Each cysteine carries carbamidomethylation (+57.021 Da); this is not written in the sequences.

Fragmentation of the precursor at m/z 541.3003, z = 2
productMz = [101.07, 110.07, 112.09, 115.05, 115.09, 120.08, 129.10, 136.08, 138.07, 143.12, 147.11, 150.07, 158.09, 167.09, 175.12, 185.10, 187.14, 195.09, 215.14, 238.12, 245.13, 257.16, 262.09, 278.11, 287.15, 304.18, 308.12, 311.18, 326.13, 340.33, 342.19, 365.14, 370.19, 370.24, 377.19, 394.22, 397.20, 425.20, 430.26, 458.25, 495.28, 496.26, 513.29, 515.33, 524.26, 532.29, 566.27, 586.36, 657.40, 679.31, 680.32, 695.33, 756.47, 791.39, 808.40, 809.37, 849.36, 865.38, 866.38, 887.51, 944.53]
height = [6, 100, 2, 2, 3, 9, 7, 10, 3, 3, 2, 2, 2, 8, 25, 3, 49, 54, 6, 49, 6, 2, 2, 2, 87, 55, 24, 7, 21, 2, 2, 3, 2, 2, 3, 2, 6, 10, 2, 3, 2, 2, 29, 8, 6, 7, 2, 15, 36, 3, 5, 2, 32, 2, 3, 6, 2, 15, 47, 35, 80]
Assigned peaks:
175.12 → y1 +R
515.33 → y5
586.36 → y6 +A
657.40 → y7 +A
756.47 → y8 +V
887.51 → y9 +M
944.53 → y10 +G
195.09 → b2 +HG
326.13 → b3 +M
425.20 → b4 +V
695.33 → b8
158.09 → y1-NH3
257.16 → y2-NH3
370.24 → y3-NH3
308.12 → b3-H2O
167.09 → a2
397.20 → a4
532.29 → precursor-H2O(2+)
110.07 → imm. H
112.09 → imm. R-NH3
Putative peptide: HGMVAAGALVR (prob. 0.99)
Mods: none
Precursor error: -0.2 ppm
Intensity explained: 51%
Bonds covered: 8 of 10
Neutral mass: 1080.586 Da
Residues the ladder does not order: G7-A8, L9-V10

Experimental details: The protein sample was treated with trypsin for digestion. For these measurements the instrument was Q Exactive.